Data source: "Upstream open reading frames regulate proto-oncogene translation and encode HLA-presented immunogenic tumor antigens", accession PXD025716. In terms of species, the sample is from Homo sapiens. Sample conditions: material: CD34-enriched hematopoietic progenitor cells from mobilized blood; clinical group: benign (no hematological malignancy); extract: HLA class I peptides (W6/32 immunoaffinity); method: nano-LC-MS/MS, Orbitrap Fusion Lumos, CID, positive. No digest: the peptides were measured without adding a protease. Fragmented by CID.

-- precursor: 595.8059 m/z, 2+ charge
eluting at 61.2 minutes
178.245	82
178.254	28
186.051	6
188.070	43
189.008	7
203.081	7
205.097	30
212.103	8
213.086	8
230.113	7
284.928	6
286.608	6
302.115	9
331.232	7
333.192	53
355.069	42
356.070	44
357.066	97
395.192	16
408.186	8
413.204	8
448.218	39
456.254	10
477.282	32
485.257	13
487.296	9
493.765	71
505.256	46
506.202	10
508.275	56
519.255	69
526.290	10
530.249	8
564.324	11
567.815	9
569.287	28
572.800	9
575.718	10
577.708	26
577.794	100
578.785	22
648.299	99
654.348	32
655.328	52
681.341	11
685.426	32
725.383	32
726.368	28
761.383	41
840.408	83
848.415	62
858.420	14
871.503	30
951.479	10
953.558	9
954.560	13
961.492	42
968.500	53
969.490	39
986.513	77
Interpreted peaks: 205.097 y1, 333.192 y2, 448.218 y3, 519.255 y4, 648.299 y5, 761.383 y6, 848.415 y7, 961.492 y8, 230.113 b2, 858.420 b8, 986.513 b9, 493.765 b9^2, 212.103 b2-18, 213.086 b2-17, 413.204 b4-17, 526.290 b5-17, 654.348 b6-18, 655.328 b6-17, 725.383 b7-18, 726.368 b7-17, 840.408 b8-18, 968.500 b9-18, 969.490 b9-17
Matches:
  QTLSLEADKW, high, 99%
PTMs: none | Calculated mass: 1189.5979 Da | Explained intensity: 51% | Cleavages seen: 8 of 9 | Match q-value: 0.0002